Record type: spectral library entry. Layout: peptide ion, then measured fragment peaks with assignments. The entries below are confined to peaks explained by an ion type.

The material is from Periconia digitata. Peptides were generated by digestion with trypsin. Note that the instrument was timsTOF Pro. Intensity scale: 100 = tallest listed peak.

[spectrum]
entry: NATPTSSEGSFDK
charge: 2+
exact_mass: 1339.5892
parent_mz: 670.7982
Ion m/z,Height %,Ion
1054.4630,100,y(10)
1155.5129,32,y(11)
1137.5000,13,y(11)-H2O
856.3640,9,y(8)
957.4080,8,y(9)
287.1310,3,b(3)
769.3330,3,y(7)
1036.4520,3,y(10)-H2O
682.2930,2,y(6)
1208.5179,2,y(12)-H2O
553.2530,2,y(5)
P(correct): 99%

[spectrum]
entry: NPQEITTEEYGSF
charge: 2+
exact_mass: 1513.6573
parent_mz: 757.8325
Ion m/z,Height %,Ion
1042.4630,100,b(9)
1205.5330,44,b(10)
582.2830,37,b(5)
913.4260,35,b(8)
683.3310,26,b(6)
895.4080,21,b(8)-H2O
469.2000,21,b(4)
1349.5750,17,b(12)
1262.5551,15,b(11)
473.2000,13,y(4)
455.1920,10,y(4)-H2O
766.3700,9,b(7)-H2O
1024.4500,8,b(9)-H2O
666.3110,8,b(6)-NH3
784.3810,8,b(7)
933.3870,7,y(8)
731.2970,6,y(6)
1286.5560,6,y(11)-NH3
602.2450,6,y(5)
814.3160,6,y(7)-H2O
832.3360,5,y(7)
554.2900,5,a(5)
1303.5909,5,y(11)
1187.5150,5,b(10)-H2O
P(correct): 98%

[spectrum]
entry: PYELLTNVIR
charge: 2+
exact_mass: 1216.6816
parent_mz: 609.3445
Ion m/z,Height %,Ion
957.5670,100,y(8)
1217.6780,88,p
828.5240,70,y(7)
1120.6340,57,y(9)
715.4390,54,y(6)
602.3560,44,y(5)
390.1610,23,b(3)
503.2460,16,b(4)
501.3100,5,y(4)
940.5360,5,y(8)-NH3
600.3350,4,p-H2O^2
475.2490,3,a(4)
698.4180,3,y(6)-NH3
406.1920,3,int(YEL)
616.3270,3,b(5)
261.1200,3,b(2)
588.3320,3,a(5)
1103.5990,2,y(9)-NH3
293.1100,2,int(YE)
939.5460,1,y(8)-H2O
813.4120,1,b(7)-H2O
P(correct): 99%